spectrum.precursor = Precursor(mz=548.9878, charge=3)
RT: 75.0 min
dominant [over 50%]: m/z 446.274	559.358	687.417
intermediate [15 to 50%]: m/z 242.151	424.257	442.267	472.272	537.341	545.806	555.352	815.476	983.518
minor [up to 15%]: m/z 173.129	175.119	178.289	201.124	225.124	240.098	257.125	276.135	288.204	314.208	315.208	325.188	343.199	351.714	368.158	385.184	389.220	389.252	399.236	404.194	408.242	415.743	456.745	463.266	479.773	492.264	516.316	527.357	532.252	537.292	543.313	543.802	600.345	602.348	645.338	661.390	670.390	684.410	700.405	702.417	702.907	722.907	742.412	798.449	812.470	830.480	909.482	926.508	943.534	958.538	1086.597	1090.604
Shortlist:
#1 LQTVLFQQQLGTLR	99%
Modified residues: none
Chemical formula: C74H125N21O21
Theoretical neutral mass: 1643.9359 Da
Share of listed intensity explained: 81%
Bonds covered: 12 of 13
Protein: Glycine--tRNA ligase beta subunit (glyS, P67031)
Position in protein: 349-362
Measured neutral mass: 1643.942 Da
Explained peaks: {"175.12": "y1", "288.20": "y2", "389.25": "y3", "446.27": "y4", "559.36": "y5", "687.42": "y6", "815.48": "y7", "408.24": "y7^2", "943.53": "y8", "472.27": "y8^2", "1090.60": "y9", "545.81": "y9^2", "602.35": "y10^2", "242.15": "b2", "343.20": "b3", "442.27": "b4", "555.35": "b5", "702.42": "b6", "830.48": "b7", "958.54": "b8", "1086.60": "b9", "670.39": "y6-NH3", "798.45": "y7-NH3", "399.24": "y7-H2O^2", "926.51": "y8-NH3", "463.27": "y8-H2O^2", "537.29": "y9-NH3^2", "225.12": "b2-NH3", "325.19": "b3-H2O", "424.26": "b4-H2O", "537.34": "b5-H2O", "684.41": "b6-H2O", "812.47": "b7-H2O", "527.36": "a5", "543.31": "precursor-NH3^3", "173.13": "internal-TV-CO", "201.12": "internal-TV", "257.13": "internal-QQ", "276.14": "internal-FQ", "314.21": "internal-TVL", "385.18": "internal-QQQ", "389.22": "internal-LFQ", "404.19": "internal-FQQ", "532.25": "internal-FQQQ"}

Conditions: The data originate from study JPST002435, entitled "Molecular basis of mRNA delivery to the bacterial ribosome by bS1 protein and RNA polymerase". The biological source of the sample is Escherichia coli. Sample details: fraction: peptide SEC fraction 9. Digestion: trypsin. Which instrument and fragmentation? Orbitrap Fusion Lumos and HCD.